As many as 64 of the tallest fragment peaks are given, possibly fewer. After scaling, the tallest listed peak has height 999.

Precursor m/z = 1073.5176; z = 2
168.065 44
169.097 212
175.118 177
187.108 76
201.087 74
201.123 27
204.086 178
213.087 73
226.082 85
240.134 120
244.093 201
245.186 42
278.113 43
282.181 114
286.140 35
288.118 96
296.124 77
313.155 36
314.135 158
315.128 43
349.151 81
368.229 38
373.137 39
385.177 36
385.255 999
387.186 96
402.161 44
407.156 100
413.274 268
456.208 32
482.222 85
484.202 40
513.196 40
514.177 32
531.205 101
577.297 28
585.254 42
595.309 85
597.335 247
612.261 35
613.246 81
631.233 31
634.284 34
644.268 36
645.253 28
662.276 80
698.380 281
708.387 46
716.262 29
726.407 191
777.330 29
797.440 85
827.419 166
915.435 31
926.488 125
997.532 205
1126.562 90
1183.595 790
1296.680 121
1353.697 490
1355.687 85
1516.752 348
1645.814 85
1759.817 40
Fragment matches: 175.118 (y1) | 385.255 (y3) | 597.335 (y5) | 698.380 (y6) | 827.419 (y7) | 926.488 (y8) | 997.532 (y9) | 1126.562 (y10) | 1183.595 (y11) | 1296.680 (y12) | 1353.697 (y13) | 1516.752 (y14) | 1645.814 (y15) | 1759.817 (y16) | 187.108 (b2) | 387.186 (b4) | 368.229 (y3-NH3) | 169.097 (b2-H2O) | 240.134 (b3-H2O) | 484.202 (b5-NH3) | 612.261 (b6-H2O) | 613.246 (b6-NH3) | 201.087 (internal AE) | 213.087 (internal PD) | 226.082 (internal EN-H2O) | 244.093 (internal EN) | 288.118 (internal SAE) | 296.124 (internal TPD-H2O) | 314.135 (internal TPD) | 315.128 (internal AEN) | 373.137 (internal ENE) | 402.161 (internal SAEN) | 407.156 (internal NEY)
Leading candidate: VSAENEYGIGEAVETPDPIR
Estimated confidence: confident, 99%
Next best: n/a
Modifications: none
Molecular formula: C92H144N24O35
Theoretical neutral mass: 2145.0226 Da
Mass error: -0.9 ppm
Share of listed intensity explained: 74%
Bonds covered: 15 of 19
Neutral mass: 2145.021 Da

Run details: In terms of species, the sample is from Danio rerio. Experimental condition: material: whole larvae; time: 6 days post fertilization. Digestion of the proteins employed trypsin. Recorded on Q Exactive.